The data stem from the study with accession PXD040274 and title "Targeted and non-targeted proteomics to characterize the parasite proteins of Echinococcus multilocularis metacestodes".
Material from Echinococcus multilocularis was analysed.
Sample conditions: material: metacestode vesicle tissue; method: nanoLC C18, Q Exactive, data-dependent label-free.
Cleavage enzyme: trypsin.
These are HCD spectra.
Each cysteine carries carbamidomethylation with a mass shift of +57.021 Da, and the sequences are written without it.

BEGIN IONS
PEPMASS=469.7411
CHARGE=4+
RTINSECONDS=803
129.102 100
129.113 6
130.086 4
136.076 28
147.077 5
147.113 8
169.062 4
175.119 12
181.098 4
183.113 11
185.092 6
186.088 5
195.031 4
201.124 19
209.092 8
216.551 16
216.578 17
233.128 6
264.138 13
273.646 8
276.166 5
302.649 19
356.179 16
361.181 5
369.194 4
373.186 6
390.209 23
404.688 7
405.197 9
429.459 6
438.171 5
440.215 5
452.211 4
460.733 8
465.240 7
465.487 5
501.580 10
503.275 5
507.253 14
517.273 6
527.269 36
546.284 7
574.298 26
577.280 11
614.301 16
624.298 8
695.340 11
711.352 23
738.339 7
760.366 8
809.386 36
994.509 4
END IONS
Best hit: EVKPDRPSAANPSHNTR (90%)
Monoisotopic mass: 1874.9347 Da | Matched intensity: 38% | Bonds covered: 7 of 16 | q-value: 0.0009 | Protein: DNA polymerase delta subunit 3 (EmuJ_000533600, A0A068Y026)
Peak labels:
  129.113 imm. R
  175.119 y(1)
  201.124 a(2)
  264.138 y(4)²⁺
  276.166 y(2)
  356.179 y(6)²⁺
  373.186 y(3)-NH3
  390.209 y(3)
  404.688 y(7)-NH3²⁺
  465.240 precursor-H2O⁴⁺
  465.487 precursor-NH3⁴⁺
  507.253 y(14)³⁺
  517.273 b(10)-H2O²⁺
  527.269 y(4)
  574.298 b(11)-H2O²⁺
  614.301 y(5)
  711.352 y(6)
  760.366 y(14)²⁺